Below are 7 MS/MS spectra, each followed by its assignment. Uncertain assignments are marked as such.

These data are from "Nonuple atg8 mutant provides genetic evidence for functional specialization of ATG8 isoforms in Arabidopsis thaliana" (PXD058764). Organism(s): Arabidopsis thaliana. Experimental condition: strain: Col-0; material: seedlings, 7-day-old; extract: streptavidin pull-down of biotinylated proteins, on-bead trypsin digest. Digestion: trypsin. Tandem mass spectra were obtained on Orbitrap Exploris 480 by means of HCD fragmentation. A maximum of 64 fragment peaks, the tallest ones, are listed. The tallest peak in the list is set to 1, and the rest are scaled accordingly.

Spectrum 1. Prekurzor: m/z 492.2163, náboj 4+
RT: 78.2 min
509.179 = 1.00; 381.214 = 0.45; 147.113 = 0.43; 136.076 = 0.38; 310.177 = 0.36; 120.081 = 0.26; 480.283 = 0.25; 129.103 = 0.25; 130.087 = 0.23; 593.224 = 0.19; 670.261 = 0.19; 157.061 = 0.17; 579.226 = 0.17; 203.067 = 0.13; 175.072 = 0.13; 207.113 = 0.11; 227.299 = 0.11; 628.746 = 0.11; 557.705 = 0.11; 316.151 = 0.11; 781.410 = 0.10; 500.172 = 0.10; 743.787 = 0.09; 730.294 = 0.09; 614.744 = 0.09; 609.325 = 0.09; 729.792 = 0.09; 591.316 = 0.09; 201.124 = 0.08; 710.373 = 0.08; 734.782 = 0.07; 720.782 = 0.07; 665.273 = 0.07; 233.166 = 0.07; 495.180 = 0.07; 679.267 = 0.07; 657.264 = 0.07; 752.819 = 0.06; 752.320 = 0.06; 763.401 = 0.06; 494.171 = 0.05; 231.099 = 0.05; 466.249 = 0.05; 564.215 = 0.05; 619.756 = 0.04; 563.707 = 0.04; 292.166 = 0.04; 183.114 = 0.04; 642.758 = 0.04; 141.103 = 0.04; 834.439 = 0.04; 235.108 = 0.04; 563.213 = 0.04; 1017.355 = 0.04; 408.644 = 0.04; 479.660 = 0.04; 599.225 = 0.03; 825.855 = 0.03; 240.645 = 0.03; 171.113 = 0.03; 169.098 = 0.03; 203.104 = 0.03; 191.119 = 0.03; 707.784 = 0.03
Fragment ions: y1 +K at 147.113; y2 +Y at 310.177; y3 +A at 381.214; y4 +V at 480.283; y4^2 at 240.645; y5 +E at 609.325; y6 +T at 710.373; y7 +A at 781.410; y14^2 at 752.320; y15^2 +F at 825.855; b2 +SD at 203.067; b3 +L at 316.151; b9 at 1017.355; y1-18 at 129.103; y1-17 at 130.087; y2-18 at 292.166; y5-18 at 591.316; y7-18 at 763.401; y8-18 at 834.439; y9-18^2 at 466.249; a2 at 175.072; internal PA-28 at 141.103; internal PA at 169.098; internal VA at 171.113; internal TE-28 at 203.104; internal AY-28 at 207.113; internal TE at 231.099; internal AY at 235.108; F immonium at 120.081; Y immonium at 136.076; y14^2 M+1 at 752.819
Best match: SDLFADESNPAATEVAYK with a potassium ion in place of a proton (+37.956 Da); the site is not settled
Confidence in the match: high, 90%

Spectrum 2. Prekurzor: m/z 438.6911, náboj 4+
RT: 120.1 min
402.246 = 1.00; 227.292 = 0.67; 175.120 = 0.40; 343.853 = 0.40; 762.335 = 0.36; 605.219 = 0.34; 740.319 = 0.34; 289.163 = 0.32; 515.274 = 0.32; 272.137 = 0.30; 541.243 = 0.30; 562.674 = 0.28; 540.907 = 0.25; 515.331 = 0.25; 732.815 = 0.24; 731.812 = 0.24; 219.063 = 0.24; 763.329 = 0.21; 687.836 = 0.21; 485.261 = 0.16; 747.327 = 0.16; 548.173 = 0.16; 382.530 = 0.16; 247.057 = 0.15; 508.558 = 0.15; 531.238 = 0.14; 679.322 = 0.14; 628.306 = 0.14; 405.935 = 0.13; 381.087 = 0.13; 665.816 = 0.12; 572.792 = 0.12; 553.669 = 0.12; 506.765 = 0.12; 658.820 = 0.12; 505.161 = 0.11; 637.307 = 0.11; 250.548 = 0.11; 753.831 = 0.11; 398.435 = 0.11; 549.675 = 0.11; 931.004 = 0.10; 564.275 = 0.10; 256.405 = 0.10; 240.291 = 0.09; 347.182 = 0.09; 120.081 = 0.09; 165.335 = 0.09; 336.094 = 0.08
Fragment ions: y1 +R at 175.120; y2 +N at 289.163; y3 +L at 402.246; y4 +I at 515.331; y9^2 at 572.792; y10^2 +E at 637.307; y11^2 +T at 687.836; y12^2 +C(mmts) at 762.335; y13^4 +P at 405.935; y2-17 at 272.137; y9-17^2 at 564.275; y10-18^2 at 628.306; y11-17^2 at 679.322
Best match: MPC(mmts)TEDYLSLILNR with a calcium ion in place of two protons (+37.947 Da); the site is not settled
Confidence in the match: high, 90%

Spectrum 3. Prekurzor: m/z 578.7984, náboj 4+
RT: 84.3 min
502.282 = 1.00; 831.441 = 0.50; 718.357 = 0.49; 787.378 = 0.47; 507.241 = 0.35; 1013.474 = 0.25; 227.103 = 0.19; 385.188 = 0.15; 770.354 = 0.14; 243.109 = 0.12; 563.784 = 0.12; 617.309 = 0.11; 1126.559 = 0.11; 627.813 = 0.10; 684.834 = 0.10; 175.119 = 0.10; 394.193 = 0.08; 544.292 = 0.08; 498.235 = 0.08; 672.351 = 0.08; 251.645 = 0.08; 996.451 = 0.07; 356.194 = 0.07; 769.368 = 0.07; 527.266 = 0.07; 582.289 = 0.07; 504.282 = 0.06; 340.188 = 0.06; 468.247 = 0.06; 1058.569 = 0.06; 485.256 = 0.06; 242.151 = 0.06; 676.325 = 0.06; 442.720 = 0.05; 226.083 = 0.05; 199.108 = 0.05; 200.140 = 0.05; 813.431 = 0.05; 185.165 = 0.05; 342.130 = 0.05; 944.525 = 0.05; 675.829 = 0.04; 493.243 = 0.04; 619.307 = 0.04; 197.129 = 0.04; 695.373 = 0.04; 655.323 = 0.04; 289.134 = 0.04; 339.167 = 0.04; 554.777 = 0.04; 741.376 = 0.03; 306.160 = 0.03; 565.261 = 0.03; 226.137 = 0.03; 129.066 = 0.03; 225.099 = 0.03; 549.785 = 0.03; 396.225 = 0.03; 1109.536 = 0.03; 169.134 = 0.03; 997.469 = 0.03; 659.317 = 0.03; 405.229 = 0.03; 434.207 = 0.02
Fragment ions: y1 +R at 175.119; y2 +M at 306.160; y3 +V at 405.229; y4 +P at 502.282; y4^2 at 251.645; y5 +D at 617.309; y6 +T at 718.357; y7 +L at 831.441; y8 +I at 944.525; y9 +N at 1058.569; b5 at 544.292; b6 +Q at 672.351; b7 +D at 787.378; b7^2 at 394.193; b8^2 +P at 442.720; b9 +E at 1013.474; b9^2 at 507.241; b10 +I at 1126.559; b10^2 at 563.784; b11^2 +Q at 627.813; b12^2 +N at 684.834; b13^2 +I at 741.376; y2-17 at 289.134; y4-17 at 485.256; y7-18 at 813.431; b4-17 at 396.225; b5-17 at 527.266; b6-17 at 655.323; b7-18 at 769.368; b7-17 at 770.354; b7-18^2 at 385.188; b8-17^2 at 434.207; b9-17 at 996.451; b9-18^2 at 498.235; b10-17 at 1109.536; b10-18^2 at 554.777; b12-18^2 at 675.829; b12-17^2 at 676.325; internal PV-28 at 169.134; internal PV at 197.129; internal PE-28 at 199.108; internal PE at 227.103; internal IQ at 242.151; internal QN at 243.109; internal PEI at 340.188; internal DPE at 342.130; internal IQN at 356.194; internal PEIQ at 468.247; internal PEIQN at 582.289; internal PEIQNI at 695.373
Best match: QAK(me2)GMQDPEIQNILTDPVMR
Confidence in the match: high, 85%
Modified residues: dimethylation on K3
Calculated mass: 2311.1664 Da
Bonds covered: 15 of 19
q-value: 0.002

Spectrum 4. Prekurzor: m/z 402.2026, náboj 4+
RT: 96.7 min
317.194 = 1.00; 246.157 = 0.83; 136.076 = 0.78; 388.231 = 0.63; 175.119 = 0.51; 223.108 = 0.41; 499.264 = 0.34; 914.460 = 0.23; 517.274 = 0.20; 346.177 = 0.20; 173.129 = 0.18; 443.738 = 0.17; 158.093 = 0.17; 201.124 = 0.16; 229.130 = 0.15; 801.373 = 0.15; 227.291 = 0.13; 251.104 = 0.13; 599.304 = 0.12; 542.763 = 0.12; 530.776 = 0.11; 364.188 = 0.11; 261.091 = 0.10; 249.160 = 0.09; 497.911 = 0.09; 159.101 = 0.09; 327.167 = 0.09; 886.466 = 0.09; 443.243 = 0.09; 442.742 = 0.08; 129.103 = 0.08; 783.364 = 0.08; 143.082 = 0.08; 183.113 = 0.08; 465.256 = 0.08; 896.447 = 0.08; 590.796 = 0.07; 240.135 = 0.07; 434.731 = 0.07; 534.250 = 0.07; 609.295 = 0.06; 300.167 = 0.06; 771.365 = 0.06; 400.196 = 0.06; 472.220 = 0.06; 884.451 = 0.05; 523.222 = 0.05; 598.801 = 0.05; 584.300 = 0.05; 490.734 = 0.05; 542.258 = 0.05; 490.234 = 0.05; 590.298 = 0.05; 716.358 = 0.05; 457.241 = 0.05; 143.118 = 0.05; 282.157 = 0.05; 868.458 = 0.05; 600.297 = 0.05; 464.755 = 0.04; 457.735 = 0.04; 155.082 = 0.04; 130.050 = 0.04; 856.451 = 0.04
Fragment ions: y1 +R at 175.119; y2 +A at 246.157; y3 +A at 317.194; y3^2 at 159.101; y4 +A at 388.231; b2 +LS at 201.124; b3 +Y at 364.188; y1-17 at 158.093; y2-17 at 229.130; y3-17 at 300.167; y5-18 at 523.222; b2-18 at 183.113; b3-18 at 346.177; a2 at 173.129; internal AA at 143.082; internal SY-28 at 223.108; internal SY at 251.104; Y immonium at 136.076
Best match: LSYLSGVTIMEAAAR with an aluminium ion in place of three protons (+23.958 Da) (unlocalised)
Confidence in the match: low, 40%

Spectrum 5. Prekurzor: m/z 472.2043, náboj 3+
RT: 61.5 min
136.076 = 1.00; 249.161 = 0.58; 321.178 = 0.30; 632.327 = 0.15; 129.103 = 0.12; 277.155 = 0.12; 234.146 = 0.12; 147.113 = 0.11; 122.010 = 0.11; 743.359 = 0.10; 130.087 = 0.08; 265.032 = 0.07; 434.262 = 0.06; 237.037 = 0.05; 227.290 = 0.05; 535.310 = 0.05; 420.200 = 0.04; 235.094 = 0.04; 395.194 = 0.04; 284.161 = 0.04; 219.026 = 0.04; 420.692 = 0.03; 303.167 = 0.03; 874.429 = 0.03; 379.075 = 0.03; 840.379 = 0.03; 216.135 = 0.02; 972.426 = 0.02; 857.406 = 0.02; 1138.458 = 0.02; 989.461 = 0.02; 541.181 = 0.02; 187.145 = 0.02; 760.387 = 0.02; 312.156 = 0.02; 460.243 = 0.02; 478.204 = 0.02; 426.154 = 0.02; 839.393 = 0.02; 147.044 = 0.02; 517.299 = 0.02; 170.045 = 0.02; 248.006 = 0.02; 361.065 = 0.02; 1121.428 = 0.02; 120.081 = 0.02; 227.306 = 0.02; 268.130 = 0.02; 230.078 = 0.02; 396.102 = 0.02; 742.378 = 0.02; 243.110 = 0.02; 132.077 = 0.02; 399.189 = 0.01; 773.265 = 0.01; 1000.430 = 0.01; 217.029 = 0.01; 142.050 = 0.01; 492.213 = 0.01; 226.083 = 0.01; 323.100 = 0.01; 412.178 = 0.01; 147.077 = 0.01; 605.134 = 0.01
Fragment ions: y1 +K at 147.113; y2 +S at 234.146; y3 +S at 321.178; y4 +I at 434.262; y5 +T at 535.310; y6 +D(-h2o) at 632.327; y7 +Q at 760.387; y8 +N at 874.429; y9 +D at 989.461; y10 +C(mmts) at 1138.458; b2 +YI at 277.155; b3 +C(mmts) at 426.154; b4 +D at 541.181; y1-18 at 129.103; y1-17 at 130.087; y2-18 at 216.135; y3-18 at 303.167; y5-18 at 517.299; y7-18 at 742.378; y7-17 at 743.359; y8-17 at 857.406; y9-17 at 972.426; y10-17 at 1121.428; a2 at 249.161; internal QD(-h2o) at 226.083; internal DN at 230.078; internal C(mmts)D-28 at 237.037; internal NQ at 243.110; internal C(mmts)D at 265.032; internal D(-h2o)TI at 312.156; internal C(mmts)DN at 379.075; internal D(-h2o)TIS at 399.189; Y immonium at 136.076
Best match: YIC(mmts)DNQD(-h2o)TISSK
Confidence in the match: moderate, 80%
Lower-ranked matches: YIC(mmts)DNQDT(-h2o)ISSK (very low, 10%)
Localization is not certain.

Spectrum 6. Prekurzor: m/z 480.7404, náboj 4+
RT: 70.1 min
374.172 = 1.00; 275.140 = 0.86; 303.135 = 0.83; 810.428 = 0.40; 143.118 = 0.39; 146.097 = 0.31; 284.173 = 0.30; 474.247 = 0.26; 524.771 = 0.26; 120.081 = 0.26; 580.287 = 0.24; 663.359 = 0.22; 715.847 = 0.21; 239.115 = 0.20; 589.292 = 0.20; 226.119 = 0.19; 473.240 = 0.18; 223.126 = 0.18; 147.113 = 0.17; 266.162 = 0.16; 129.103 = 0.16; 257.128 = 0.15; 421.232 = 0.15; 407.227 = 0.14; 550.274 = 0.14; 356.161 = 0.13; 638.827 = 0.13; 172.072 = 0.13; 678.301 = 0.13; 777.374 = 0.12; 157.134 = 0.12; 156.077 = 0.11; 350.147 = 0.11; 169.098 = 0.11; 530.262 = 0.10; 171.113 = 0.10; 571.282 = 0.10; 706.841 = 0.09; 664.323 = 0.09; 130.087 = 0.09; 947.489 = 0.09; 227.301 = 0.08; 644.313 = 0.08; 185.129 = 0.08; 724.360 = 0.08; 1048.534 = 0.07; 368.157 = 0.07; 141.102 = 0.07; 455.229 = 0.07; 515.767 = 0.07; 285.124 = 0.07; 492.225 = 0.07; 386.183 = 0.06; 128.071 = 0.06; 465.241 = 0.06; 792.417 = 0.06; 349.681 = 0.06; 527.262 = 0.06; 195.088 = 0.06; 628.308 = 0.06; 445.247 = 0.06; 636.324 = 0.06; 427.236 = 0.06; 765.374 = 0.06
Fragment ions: y1 +K at 147.113; y2 +H at 284.173; y3 +H at 421.232; y4 +E at 550.274; y5 +I at 663.359; y6 +F at 810.428; y7 +H at 947.489; y7^2 at 474.247; y8 +T at 1048.534; y8^2 at 524.771; y9^2 +E at 589.292; y10^2 +V at 638.827; y12^2 +GN at 724.360; b2 +(+26)-EF at 303.135; b3 +A at 374.172; b4 +V at 473.240; b5 +G at 530.262; y1-18 at 129.103; y1-17 at 130.087; y2-18 at 266.162; y6-18 at 792.417; y7-18^2 at 465.241; y8-18^2 at 515.767; y9-18^2 at 580.287; y12-17^2 at 715.847; y13-17^2 at 765.374; b2-18 at 285.124; b3-18 at 356.161; b4-18 at 455.229; a1 at 128.071; a2 at 275.140; a4 at 445.247; internal AV-28 at 143.118; internal AV at 171.113; internal GN at 172.072; internal TH at 239.115; internal ETH-18 at 350.147; internal ETH at 368.157; internal THF at 386.183; internal HFIE at 527.262; F immonium at 120.081
Best match: (+26)-EFAVGNVETHFIEHHK
Confidence in the match: high, 85%
Modified residues: an acetaldehyde adduct on the N-terminus
Calculated mass: 1918.9326 Da
Bonds covered: 14 of 15
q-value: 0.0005

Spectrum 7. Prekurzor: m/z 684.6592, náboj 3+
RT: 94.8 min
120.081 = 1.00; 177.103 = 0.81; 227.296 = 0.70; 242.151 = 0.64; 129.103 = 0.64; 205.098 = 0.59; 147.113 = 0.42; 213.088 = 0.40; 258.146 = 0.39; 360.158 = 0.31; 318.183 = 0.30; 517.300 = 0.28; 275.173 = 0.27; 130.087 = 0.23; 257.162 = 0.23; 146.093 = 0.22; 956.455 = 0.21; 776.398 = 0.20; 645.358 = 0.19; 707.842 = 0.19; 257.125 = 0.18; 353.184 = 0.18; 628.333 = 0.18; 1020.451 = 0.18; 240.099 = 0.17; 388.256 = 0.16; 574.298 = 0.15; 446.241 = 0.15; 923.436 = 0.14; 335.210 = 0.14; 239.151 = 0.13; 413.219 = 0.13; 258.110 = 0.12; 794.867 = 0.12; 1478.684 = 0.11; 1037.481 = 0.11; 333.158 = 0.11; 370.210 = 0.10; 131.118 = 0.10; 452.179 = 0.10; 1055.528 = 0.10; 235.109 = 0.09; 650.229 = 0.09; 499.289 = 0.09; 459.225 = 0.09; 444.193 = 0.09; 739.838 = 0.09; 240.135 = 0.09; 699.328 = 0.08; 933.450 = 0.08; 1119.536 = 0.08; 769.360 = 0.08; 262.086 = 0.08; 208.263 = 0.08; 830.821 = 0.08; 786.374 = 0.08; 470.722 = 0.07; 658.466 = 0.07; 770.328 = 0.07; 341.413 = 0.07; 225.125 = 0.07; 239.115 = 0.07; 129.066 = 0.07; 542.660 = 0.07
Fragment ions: y1 +K at 147.113; y2 +Q at 275.173; y3 +I at 388.256; y4 +E at 517.300; y5 +Q at 645.358; y6 +M at 776.398; y7 +M(ox) at 923.436; y8 +N(-nh3) at 1020.451; y12^2 at 739.838; b2 +GF at 205.098; b3 +L at 318.183; b4 +Q at 446.241; b5 +Q at 574.298; b7 +PD at 786.374; b8 +F at 933.450; y1-18 at 129.103; y1-17 at 130.087; y2-18 at 257.162; y2-17 at 258.146; y4-18 at 499.289; y5-17 at 628.333; y8-64 at 956.455; y9-64 at 1055.528; y12-64^2 at 707.842; y13-18^2 at 794.867; b7-17 at 769.360; a2 at 177.103; internal PD at 213.088; internal QE-18 at 240.099; internal LQ at 242.151; internal QQ at 257.125; internal QE at 258.110; internal PDF at 360.158; internal LQQ at 370.210; internal PDFV at 459.225; F immonium at 120.081
Best match: GFLQQPDFVN(-nh3)M(ox)MQEIQK
Confidence in the match: moderate, 70%